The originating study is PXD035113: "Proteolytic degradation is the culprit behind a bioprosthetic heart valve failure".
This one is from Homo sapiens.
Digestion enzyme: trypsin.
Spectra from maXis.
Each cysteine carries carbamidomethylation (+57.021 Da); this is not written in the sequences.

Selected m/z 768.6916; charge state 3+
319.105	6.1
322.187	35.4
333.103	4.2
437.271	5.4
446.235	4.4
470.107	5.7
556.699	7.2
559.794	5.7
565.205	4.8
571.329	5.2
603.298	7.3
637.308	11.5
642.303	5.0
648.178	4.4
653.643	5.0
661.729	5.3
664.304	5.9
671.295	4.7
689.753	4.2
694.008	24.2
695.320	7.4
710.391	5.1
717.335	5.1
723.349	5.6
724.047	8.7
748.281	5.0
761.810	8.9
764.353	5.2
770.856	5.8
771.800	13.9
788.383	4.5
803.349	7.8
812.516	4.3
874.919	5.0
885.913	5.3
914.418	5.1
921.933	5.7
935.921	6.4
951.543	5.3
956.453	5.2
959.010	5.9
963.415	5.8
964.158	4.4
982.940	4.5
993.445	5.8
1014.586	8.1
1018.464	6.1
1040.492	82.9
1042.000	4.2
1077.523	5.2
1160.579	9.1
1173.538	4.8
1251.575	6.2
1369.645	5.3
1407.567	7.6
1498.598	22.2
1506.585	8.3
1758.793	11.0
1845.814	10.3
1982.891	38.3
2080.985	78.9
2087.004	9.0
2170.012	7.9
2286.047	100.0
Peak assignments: 322.187 y2+, 1040.492 y17++, 1982.891 b17+, 982.940 b17-H2O++
Interpretation: HSPICHTTMAFLRDEADFR
How sure: toss-up, 60%